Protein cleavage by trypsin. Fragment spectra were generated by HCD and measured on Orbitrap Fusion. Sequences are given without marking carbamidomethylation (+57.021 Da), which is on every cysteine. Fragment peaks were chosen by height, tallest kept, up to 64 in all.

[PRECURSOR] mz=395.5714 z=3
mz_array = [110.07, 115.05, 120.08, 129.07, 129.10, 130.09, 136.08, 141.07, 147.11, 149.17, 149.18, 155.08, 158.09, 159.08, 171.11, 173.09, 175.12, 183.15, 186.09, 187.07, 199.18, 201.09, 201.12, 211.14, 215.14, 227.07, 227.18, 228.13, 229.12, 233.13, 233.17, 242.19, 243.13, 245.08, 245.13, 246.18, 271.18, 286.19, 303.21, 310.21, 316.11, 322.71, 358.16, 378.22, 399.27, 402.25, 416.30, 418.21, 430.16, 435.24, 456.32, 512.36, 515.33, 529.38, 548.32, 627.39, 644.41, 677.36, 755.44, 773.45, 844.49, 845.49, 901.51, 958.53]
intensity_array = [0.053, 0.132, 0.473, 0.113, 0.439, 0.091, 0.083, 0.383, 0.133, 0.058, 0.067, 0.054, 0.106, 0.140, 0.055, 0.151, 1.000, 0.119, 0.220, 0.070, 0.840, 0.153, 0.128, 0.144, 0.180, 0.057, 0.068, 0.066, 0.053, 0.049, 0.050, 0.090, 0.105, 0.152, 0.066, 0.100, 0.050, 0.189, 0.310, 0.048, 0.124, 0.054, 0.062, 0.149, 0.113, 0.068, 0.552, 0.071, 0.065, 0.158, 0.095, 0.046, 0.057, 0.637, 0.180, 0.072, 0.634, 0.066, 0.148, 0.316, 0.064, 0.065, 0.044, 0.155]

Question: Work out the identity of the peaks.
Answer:
115.05: internal-GG
129.07: internal-GA
158.09: y1-NH3
171.11: internal-IG
173.09: internal-AE-CO
175.12: y1
186.09: internal-GGA
199.18: a2
201.09: internal-AE
201.12: internal-DI-CO
227.07: internal-ED-H2O
227.18: b2
228.13: internal-IGG
229.12: internal-DI
242.19: internal-LK
245.08: internal-ED
286.19: y2-NH3
303.21: y2
316.11: internal-AED
322.71: y5++
358.16: internal-EDI
378.22: y6-H2O++
399.27: y3-NH3
416.30: y3
512.36: y4-NH3
529.38: y4
627.39: y5-NH3
644.41: y5
755.44: y6-H2O
773.45: y6
844.49: y7
845.49: y7 iso1
901.51: y8
958.53: y9

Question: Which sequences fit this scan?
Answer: LIGGAEDILKR
Assignment confidence: almost certain, 99%

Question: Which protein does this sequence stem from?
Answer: 6,7-dimethyl-8-ribityllumazine synthase (ribH, Q8RIR4), residues 30 to 40.